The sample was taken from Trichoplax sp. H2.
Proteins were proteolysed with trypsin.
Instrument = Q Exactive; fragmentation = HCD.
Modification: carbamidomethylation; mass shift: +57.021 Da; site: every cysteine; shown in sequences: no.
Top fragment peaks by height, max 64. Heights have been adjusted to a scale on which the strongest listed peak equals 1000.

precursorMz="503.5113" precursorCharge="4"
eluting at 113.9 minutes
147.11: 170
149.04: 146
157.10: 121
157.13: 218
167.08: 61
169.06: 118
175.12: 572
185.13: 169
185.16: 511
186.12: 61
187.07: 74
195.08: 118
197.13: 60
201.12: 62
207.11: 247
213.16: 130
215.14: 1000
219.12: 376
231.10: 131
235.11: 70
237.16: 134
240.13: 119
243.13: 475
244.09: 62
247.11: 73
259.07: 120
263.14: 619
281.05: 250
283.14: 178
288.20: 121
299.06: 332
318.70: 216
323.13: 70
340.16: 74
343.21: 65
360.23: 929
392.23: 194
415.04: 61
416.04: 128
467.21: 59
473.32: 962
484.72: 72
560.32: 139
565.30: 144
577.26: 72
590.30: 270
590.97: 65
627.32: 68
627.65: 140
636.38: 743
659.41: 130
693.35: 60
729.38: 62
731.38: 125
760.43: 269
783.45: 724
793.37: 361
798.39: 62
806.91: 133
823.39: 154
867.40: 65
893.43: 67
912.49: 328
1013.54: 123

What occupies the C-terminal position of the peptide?
Arginine, R.

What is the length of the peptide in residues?
Number of residues: 17.

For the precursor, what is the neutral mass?
The neutral mass is 2010.016 Da, from (m/z − 1.00728) × 4.

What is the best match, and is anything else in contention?
IEGVNNKNETEFYLGKR
Confidence in the match: confident, 99%

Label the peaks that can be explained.
175.12 y1, 360.23 y3, 473.32 y4, 237.16 y4²⁺, 636.38 y5, 318.70 y5²⁺, 783.45 y6, 392.23 y6²⁺, 912.49 y7, 1013.54 y8, 806.91 y13²⁺, 590.30 y15³⁺, 243.13 b2, 343.21 y3-NH3, 798.39 y13-NH3²⁺, 215.14 a2, 157.10 internal GV, 169.06 internal EG-H2O, 186.12 internal GK, 187.07 internal EG, 231.10 internal ET, 244.09 internal NE